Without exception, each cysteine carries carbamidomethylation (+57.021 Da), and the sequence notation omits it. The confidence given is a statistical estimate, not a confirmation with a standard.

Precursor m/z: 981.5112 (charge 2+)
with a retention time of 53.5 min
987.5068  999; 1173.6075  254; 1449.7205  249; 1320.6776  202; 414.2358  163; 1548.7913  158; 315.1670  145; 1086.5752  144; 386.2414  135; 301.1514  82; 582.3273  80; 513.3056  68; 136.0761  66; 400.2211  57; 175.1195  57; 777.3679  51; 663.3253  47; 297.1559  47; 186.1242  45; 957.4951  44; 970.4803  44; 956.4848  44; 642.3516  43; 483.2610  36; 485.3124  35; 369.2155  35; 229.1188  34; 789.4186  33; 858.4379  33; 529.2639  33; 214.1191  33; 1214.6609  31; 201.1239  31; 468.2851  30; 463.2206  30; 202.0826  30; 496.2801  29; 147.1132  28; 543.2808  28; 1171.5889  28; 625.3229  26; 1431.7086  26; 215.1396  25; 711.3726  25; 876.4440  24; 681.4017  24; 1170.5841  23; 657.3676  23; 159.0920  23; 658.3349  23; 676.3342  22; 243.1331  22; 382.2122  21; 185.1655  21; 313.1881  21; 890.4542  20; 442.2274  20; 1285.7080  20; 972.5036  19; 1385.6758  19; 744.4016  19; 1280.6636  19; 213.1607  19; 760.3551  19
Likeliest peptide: LSNVVEFSVPLNGCGTIR
Conf.: secure, 99%
Could also be: n/a
Calculated monoisotopic mass: 1961.0040 Da; Precursor error: +1.9 ppm; Backbone bonds with an ion: 12 of 17; Protein's organism: Homo sapiens
Fragment ions:
ion	m/z
y9	987.5068
y11	1173.6075
y13	1449.7205
y12	1320.6776
b4	414.2358
y14	1548.7913
b3	315.1670
y10	1086.5752
a4	386.2414
int(SNV)	301.1514
b5	513.3056
int(SNVV)	400.2211
y1	175.1195
y7	777.3679
y6	663.3253
b3-H2O	297.1559
int(NV-CO)	186.1242
y9-NH3	970.4803
b6	642.3516
a5	485.3124
int(VE)	229.1188
b7	789.4186
b8-H2O	858.4379
int(NV)	214.1191
b2	201.1239
int(VEFS)	463.2206
int(SN)	202.0826
b5-NH3	496.2801
b6-NH3	625.3229
y13-H2O	1431.7086
int(TI)	215.1396
b8	876.4440
int(PLNG)	382.2122
int(NVV)	313.1881
y8	890.4542
int(NVVE)	442.2274
precursor-H2O 2+	972.5036

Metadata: Protein cleavage by trypsin.